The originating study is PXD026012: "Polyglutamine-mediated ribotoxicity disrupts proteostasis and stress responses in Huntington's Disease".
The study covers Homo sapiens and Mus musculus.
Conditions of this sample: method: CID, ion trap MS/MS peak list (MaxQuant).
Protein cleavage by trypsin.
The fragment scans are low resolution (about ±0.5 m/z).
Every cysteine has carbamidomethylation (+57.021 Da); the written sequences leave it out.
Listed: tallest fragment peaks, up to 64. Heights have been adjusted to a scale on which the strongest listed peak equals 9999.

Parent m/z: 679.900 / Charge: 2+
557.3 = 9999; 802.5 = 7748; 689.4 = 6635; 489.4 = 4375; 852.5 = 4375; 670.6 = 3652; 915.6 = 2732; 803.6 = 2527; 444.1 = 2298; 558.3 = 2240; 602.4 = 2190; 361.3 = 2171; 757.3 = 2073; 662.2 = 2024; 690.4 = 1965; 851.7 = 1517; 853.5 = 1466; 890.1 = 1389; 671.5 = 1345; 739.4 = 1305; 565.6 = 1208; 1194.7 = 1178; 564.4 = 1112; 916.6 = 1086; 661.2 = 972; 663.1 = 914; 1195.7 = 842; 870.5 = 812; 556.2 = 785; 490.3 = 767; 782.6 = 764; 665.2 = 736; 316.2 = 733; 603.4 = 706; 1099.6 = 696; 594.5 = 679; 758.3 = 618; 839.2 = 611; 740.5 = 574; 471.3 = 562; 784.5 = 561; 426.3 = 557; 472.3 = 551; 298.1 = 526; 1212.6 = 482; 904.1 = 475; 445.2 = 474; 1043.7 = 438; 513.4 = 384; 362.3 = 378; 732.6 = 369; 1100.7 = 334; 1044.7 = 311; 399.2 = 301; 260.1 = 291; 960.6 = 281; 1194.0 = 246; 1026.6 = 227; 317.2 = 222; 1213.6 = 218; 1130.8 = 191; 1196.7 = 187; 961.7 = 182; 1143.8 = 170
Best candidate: (fo)-TVSQIISLQTLK
Estimated confidence: 90%
Modifications: formylation on the N-terminus | Molecular formula: C60H107N15O20 | Monoisotopic mass: 1357.7817 Da | Matched intensity: 70%
Peak assignments: 260.1: y2; 361.3: y3; 489.4: y4; 602.4: y5; 689.4: y6; 802.5: y7; 915.6: y8; 1043.7: y9; 316.2: b3; 557.3: b5; 757.3: b7; 870.5: b8; 1099.6: b10; 1212.6: b11; 471.3: y4-H2O; 784.5: y7-H2O; 1026.6: y9-NH3; 513.4: y9-H2O++; 298.1: b3-H2O; 426.3: b4-H2O; 739.4: b7-H2O; 852.5: b8-H2O; 1194.7: b11-H2O; 362.3: y3 isotope; 490.3: y4 isotope; 558.3: b5 isotope; 603.4: y5 isotope; 690.4: y6 isotope; 758.3: b7 isotope; 803.6: y7 isotope; 916.6: y8 isotope; 1044.7: y9 isotope; 1100.7: b10 isotope; 1213.6: b11 isotope